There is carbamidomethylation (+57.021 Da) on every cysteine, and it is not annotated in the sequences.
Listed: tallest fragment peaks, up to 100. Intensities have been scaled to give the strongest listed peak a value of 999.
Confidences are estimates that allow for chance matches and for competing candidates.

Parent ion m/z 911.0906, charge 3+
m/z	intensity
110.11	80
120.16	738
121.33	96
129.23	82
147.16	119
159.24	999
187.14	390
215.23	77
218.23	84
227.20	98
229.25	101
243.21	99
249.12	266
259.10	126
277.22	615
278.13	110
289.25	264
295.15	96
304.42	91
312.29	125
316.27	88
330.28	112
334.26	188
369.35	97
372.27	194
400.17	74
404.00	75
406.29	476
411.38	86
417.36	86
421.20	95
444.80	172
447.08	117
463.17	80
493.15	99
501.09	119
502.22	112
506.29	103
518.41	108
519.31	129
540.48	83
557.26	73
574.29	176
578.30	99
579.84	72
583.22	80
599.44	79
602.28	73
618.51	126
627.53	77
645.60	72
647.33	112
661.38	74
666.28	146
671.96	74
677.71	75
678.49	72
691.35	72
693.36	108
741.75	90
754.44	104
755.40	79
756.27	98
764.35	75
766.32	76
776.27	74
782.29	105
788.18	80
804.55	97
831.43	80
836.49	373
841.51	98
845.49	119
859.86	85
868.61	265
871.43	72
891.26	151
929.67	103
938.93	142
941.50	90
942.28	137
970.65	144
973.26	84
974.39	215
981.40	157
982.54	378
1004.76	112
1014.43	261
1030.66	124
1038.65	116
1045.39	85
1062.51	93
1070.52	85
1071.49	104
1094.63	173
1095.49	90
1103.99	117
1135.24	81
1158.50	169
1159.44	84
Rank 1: SVFEELSGFPEHTILAEDM[Oxidation]FM[Oxidation]AAK (0.99)
Mods: oxidation on M19 and oxidation on M21
Molecular formula: C122H183N27O40S2
Monoisotopic mass: 2730.2557 Da
Precursor error: -2.1 ppm
Backbone bonds with an ion: 14 of 23
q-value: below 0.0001
Neutral mass: 2730.250 Da
Order taken from the database: S1-V2, L6-S7, G8-F9, P10-I14, D18-M19, F20-M21
Identified fragments:
imm H	110.11
imm F	120.16
y1	147.16
a2	159.24
b2	187.14
y2	218.23
y3	289.25
b3	334.26
b4	463.17
b5-18	574.29
y10^2	579.84
y5	583.22
a7	764.35
b8-18	831.43
y7	845.49
y15^2	868.61
y17^2	970.65
y8	974.39
y9	1045.39
y19^2	1070.52
y20^2	1135.24
y10	1158.50
y10 iso1	1159.44

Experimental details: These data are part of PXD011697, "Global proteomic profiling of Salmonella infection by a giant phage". Conditions of this sample: organism: Salmonella enterica serovar Typhimurium; material: cells; medium: M9CA medium with glucose. Enzymatic digestion was performed using trypsin. The mass spectrometer used for acquisition was Orbitrap Fusion Lumos. Expect fragment mass errors of up to 0.5 m/z.